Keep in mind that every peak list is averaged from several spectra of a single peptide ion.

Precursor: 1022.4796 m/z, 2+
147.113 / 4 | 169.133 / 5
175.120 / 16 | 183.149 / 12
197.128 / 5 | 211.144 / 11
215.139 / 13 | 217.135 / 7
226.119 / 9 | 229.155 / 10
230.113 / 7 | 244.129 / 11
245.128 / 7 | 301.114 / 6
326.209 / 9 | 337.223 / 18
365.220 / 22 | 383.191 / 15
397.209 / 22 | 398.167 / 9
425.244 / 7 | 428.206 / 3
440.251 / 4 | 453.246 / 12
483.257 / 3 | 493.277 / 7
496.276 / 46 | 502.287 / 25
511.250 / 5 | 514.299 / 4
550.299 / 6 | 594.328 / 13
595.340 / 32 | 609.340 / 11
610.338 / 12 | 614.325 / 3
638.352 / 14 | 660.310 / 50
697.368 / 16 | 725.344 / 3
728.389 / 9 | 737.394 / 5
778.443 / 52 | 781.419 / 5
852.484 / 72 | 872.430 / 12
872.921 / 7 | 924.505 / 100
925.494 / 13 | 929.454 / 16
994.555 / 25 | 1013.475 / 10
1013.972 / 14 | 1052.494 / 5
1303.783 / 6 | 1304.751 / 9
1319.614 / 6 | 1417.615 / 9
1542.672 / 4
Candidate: GENPLVDSYSAFFDNGRR
Reliability: 0.90
Lower-ranked matches: nothing close
Chemical formula: C89H130N26O30
Explained intensity: 24%
From protein: Nicotinamidase (pncA, P21369)
Residues: 112-129
Species: Escherichia coli
Order taken from the database: G1-E2, V6-D7, S8-D14, N15-R17
Fragment matches: 660.310 [y11++], 502.287 [y4], 929.454 [y16++], 175.120 [y1], 1013.972 [parent-NH3++], 872.430 [y15++], 1013.475 [parent-H2O++], 398.167 [b4], 1417.615 [y12-NH3], 425.244 [int. PLVD], 872.921 [y15++ 13C], 1319.614 [y11], 301.114 [b3], 1052.494 [y9-NH3], 511.250 [b5], 1542.672 [b14], 483.257 [a5], 725.344 [b7]

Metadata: Organism(s): Escherichia coli. Fragmented by HCD.